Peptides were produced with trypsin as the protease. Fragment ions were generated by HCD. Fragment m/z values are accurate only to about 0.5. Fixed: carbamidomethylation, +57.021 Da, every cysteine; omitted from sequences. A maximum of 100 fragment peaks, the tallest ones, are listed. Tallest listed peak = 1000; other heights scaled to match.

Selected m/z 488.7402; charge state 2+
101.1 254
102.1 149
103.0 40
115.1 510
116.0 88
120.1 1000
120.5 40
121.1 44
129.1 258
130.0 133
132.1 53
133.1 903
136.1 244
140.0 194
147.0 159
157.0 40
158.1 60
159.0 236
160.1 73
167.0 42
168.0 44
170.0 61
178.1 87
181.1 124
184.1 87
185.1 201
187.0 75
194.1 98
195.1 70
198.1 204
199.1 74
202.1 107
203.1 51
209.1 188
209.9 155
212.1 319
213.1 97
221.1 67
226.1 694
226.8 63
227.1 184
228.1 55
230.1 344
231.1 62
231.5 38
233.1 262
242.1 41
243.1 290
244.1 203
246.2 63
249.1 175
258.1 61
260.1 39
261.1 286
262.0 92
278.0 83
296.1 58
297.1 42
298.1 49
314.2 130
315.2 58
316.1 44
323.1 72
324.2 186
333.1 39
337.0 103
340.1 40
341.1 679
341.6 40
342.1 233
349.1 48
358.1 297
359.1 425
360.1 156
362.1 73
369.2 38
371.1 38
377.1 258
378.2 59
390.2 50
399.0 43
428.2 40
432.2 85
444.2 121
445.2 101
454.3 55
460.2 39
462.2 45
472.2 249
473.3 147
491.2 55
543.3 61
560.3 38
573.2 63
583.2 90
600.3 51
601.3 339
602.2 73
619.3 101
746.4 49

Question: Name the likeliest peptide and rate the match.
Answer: QTFLEPQN
Confidence in the match: 98%
Alternatives: n/a

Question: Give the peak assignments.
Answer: {"immonium F": 120.1, "y_1": 133.1, "y_3-NH3": 341.1, "y_1-H2O": 115.1, "b_3-H2O": 359.1, "b_2": 230.1, "b_5-H2O": 601.3, "b_2-H2O": 212.1, "y_3": 358.1, "y_2-H2O": 243.1, "y_2": 261.1, "b_3": 377.1, "a_1": 101.1, "b_4-H2O": 472.2, "a_2": 202.1, "b_5": 619.3, "y_5-NH3": 583.2, "b_3 13C": 378.2, "y_5": 600.3, "a_3": 349.1, "a_4": 462.2, "y_3-H2O": 340.1}

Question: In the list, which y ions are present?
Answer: y1, y2, y3 and y5.

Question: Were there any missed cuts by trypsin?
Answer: No.